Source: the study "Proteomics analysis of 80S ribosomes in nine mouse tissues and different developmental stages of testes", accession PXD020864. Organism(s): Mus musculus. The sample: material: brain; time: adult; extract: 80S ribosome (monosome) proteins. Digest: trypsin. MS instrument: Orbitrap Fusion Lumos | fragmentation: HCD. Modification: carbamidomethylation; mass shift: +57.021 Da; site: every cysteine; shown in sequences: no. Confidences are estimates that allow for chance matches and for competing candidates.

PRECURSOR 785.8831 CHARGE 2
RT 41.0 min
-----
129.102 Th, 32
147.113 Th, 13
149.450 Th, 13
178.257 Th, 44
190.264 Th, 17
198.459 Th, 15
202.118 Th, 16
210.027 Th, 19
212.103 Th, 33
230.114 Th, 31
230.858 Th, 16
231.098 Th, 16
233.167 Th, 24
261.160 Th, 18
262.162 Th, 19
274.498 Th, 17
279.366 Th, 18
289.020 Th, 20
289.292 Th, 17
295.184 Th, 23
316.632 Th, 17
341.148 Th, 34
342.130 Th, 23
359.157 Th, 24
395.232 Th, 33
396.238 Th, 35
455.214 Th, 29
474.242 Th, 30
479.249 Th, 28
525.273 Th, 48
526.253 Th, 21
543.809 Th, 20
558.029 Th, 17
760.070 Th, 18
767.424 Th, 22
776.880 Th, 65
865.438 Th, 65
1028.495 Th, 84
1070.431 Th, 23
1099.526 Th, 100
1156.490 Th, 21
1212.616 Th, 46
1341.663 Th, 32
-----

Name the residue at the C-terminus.
Lysine, written K.

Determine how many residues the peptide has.
Length: 15 residues.

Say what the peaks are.
y1-H2O+ = 129.102, y1+ = 147.113, a2+ = 202.118, b2-H2O+ = 212.103, b2+ = 230.114, internal-TE = 231.098, b3-H2O+ = 341.148, b3-NH3+ = 342.130, b3+ = 359.157, b4-NH3+ = 455.214, y5+ = 479.249, b5-H2O+ = 525.273, b5-NH3+ = 526.253, precursor-H2O++ = 776.880, y9+ = 865.438, y10+ = 1028.495, y11+ = 1099.526, y12+ = 1212.616, y13+ = 1341.663

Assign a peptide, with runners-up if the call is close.
QTEIAYGTLDSGSTK
Estimated confidence: very high, 99%

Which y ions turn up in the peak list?
y1, y5, y9, y10, y11, y12 and y13.

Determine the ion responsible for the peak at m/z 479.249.
The signal at m/z 479.249 corresponds to y5+, namely the last 5 residues (SGSTK), charge 1+.